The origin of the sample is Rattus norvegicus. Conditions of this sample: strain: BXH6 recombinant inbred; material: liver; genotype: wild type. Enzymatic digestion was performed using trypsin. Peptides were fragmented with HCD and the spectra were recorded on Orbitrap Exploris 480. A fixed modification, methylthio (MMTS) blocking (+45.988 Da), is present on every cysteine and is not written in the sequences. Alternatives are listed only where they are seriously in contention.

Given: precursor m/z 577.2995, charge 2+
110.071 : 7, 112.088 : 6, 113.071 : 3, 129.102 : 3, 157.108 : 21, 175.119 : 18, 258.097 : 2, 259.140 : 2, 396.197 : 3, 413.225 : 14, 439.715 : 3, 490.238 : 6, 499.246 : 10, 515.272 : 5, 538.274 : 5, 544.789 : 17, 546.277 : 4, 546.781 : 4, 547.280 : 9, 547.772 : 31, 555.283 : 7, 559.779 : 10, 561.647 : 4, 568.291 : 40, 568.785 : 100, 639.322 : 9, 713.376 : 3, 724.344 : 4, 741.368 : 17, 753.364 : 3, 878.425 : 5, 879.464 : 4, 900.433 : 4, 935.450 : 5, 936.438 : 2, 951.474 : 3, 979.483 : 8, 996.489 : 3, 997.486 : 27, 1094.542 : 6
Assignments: [(175.119, "y1"), (413.225, "y3"), (639.322, "y5"), (753.364, "y6"), (900.433, "y7"), (997.486, "y8"), (499.246, "y8^2"), (515.272, "b4"), (741.368, "b6"), (878.425, "b7"), (439.715, "b7^2"), (979.483, "b8"), (490.238, "b8^2"), (157.108, "y1-18"), (259.140, "y2-17"), (396.197, "y3-17"), (724.344, "b6-17"), (713.376, "a6"), (951.474, "a8"), (568.291, "prec-18^2"), (568.785, "prec-17^2"), (110.071, "immonium H"), (112.088, "immonium R-17")]
What it could be: {"RPFNPEHTR": "99%"}
Modified residues: none
Chemical formula: C50H76N18O14
Calculated monoisotopic mass: 1152.5788 Da
Precursor mass error: +4.9 ppm
Explained intensity: 73%
Residues the ladder does not order: P5-E6